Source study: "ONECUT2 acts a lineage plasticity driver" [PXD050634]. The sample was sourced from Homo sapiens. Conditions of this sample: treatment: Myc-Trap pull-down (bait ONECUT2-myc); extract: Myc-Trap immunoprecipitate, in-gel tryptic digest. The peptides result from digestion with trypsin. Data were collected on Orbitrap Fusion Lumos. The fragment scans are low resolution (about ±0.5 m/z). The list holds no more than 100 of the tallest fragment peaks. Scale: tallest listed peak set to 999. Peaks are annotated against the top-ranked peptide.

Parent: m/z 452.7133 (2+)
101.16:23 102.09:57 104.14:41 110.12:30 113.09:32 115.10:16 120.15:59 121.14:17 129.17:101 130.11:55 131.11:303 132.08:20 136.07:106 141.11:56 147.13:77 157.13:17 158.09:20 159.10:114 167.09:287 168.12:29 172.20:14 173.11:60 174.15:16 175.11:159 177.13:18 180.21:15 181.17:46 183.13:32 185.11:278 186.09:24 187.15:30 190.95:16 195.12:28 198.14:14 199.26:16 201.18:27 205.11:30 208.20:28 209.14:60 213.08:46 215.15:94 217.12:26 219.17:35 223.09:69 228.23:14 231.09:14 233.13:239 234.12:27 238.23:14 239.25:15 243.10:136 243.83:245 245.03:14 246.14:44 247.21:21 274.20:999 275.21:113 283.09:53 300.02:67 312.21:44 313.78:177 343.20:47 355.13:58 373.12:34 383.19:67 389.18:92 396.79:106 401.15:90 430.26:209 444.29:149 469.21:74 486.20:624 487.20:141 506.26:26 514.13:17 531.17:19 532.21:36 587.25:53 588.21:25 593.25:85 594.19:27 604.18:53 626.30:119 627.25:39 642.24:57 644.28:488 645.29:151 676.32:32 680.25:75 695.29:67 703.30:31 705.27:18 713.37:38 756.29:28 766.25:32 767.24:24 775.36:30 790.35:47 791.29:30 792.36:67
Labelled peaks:
102.09 a1
175.11 y1
233.13 a2
243.10 b2-H2O
243.83 y4++
274.20 y2
300.02 b3-H2O
313.78 y6-H2O++
389.18 y3
401.15 b4-H2O
469.21 y4-NH3
486.20 y4
487.20 y4 13C
587.25 y5
588.21 y5 13C
626.30 y6-H2O
644.28 y6
645.29 y6 13C
775.36 y7
Rank 1: EMGTPDVR - confident
Mods: none; Formula: C36H61N11O14S; Precursor mass error: +0.0 ppm; Share of listed intensity explained: 48%; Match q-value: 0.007; Protein's organism: Homo sapiens